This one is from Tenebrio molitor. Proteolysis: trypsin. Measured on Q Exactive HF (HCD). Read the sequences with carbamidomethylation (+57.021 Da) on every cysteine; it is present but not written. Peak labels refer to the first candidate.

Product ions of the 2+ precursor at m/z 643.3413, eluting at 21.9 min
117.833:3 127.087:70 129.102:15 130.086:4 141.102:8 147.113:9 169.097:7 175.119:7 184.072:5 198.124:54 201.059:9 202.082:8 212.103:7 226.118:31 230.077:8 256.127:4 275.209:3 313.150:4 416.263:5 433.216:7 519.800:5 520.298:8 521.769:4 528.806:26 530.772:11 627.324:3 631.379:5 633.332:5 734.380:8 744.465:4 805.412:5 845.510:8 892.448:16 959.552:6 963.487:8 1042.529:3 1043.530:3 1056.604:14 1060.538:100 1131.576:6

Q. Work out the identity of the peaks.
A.
- 528.806: y9^2
- 129.102: y1-H2O
- 1056.604: y9
- 147.113: y1
- 845.510: y7
- 520.298: y9-NH3^2
- 202.082: a2
- 230.077: b2
- 959.552: y8
- 519.800: y9-H2O^2
- 631.379: y5
- 744.465: y6
- 130.086: y1-NH3
- 313.150: PNT internal
- 275.209: y2

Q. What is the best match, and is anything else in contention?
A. NDPNTINELKK (99%)

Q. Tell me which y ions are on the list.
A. y1, y2, y5, y6, y7, y8 and y9.

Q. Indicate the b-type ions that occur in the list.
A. b2.